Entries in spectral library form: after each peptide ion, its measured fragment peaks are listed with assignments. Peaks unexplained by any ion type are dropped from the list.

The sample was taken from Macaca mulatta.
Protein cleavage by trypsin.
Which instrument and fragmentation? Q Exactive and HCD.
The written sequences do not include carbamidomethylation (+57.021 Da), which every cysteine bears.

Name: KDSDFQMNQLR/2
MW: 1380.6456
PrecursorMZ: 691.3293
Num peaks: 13
101.108 14 a1
120.081 36 imm F
175.119 68 y1
226.119 52 b2-H2O
244.129 43 b2
446.189 33 b4
530.304 38 y4
661.349 60 y5
682.818 81 precursor-NH3++
789.398 53 y6
936.468 69 y7
1138.530 87 y9
1253.558 100 y10
Est. probability: 0.99

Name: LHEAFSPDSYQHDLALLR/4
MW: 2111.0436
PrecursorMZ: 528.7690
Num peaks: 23
101.072 19 imm Q
102.055 21 imm E
110.072 22 imm H
120.081 100 imm F
136.076 13 imm Y
175.119 29 y1
199.181 43 int. LL-CO
213.087 16 int. PD
227.175 10 int. LL
251.150 20 b2
380.194 13 b3
451.230 17 b4
472.324 10 y4
476.582 18 y12+++
585.411 17 y5
598.298 17 b5
608.326 24 y10++
657.332 9 y11-NH3++
665.839 19 y11++
685.329 11 b6
700.434 17 y6
714.369 22 y12++
837.491 19 y7
Est. probability: 0.99

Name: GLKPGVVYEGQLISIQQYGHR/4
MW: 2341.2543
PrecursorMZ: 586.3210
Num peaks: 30
101.071 9 imm Q
102.055 15 imm E
110.072 9 imm H
136.076 100 imm Y
143.118 12 a2
175.119 14 y1
186.087 23 int. GQ
199.180 22 int. LI-CO
227.175 22 int. LI
254.149 14 int. PGV
265.118 15 int. YE-CO
293.113 15 int. YE
299.171 21 int. GQL
353.219 13 int. PGVV
369.199 16 y3
382.244 12 int. KPGV
494.753 14 y8++
532.263 16 y4
551.295 14 y9++
552.352 39 b6
607.836 10 y10++
651.418 31 b7
660.321 18 y5
700.373 18 y12++
764.891 9 y13++
765.396 12 y13++ iso1
788.381 30 y6
901.461 9 y7
988.496 45 y8
1101.579 14 y9
Est. probability: 0.99

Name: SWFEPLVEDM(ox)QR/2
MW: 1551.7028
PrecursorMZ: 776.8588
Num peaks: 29
120.081 21 imm F
159.092 4 imm W
175.119 5 y1
183.149 7 int. PL-CO
211.144 10 int. PL
246.124 43 a2
249.122 7 int. FE-CO
274.118 100 b2
277.118 24 int. FE
310.212 3 int. PLV
386.215 4 y3-CH4SO
403.176 2 b3-H2O
421.188 23 b3
450.212 8 y3
501.242 2 y4-CH4SO
502.248 25 y8++
522.232 2 a4
550.227 8 b4
565.239 4 y4
630.282 5 y5-CH4SO
694.280 18 y5
729.349 5 y6-CH4SO
793.349 13 y6
906.425 6 y7
939.488 40 y8-CH4SO
1003.487 72 y8
1132.534 10 y9
1215.594 6 y10-CH4SO
1279.591 9 y10
Est. probability: 0.99